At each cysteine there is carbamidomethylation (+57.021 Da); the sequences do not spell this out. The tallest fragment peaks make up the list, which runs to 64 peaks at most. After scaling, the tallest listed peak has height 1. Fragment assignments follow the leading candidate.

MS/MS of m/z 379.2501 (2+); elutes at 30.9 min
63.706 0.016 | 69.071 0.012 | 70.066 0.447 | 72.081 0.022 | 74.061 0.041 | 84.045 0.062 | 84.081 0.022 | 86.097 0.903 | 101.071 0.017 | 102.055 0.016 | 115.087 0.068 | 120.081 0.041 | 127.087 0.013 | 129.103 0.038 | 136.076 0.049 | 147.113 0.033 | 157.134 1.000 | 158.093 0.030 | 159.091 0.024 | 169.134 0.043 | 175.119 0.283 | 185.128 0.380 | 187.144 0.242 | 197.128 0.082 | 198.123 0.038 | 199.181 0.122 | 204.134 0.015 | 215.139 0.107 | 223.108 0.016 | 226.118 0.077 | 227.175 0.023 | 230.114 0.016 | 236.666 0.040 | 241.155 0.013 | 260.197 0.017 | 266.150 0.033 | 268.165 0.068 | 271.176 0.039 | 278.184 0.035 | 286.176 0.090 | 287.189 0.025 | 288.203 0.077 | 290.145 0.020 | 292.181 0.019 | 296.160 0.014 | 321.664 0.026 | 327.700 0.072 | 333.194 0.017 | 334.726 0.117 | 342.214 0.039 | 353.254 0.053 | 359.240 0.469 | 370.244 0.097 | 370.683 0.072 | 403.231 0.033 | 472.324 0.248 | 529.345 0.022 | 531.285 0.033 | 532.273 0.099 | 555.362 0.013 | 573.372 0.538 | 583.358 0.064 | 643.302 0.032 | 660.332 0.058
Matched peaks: 175.119 = y1 +R; 288.203 = y2 +L; 472.324 = y4 +AL; 236.666 = y4++; 573.372 = y5 +T; 287.189 = y5++; 185.128 = b2 +AI; 286.176 = b3 +T; 158.093 = y1-NH3; 271.176 = y2-NH3; 555.362 = y5-H2O; 278.184 = y5-H2O++; 334.726 = y6-H2O++; 268.165 = b3-H2O; 157.134 = a2; 370.244 = prec-H2O++; 187.144 = int(IT-CO); 197.128 = int(IT-H2O); 199.181 = int(LL-CO); 215.139 = int(IT); 227.175 = int(LL); 74.061 = imm. T; 86.097 = imm. L/I
Likeliest peptide: AITALLR (prob. 0.45) / AITLALR (prob. 0.20)

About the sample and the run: Species sampled: Psylliodes chrysocephalus. Experimental condition: material: whole body, adult females (pool of 4). Protein cleavage by trypsin. These are HCD spectra acquired on Q Exactive.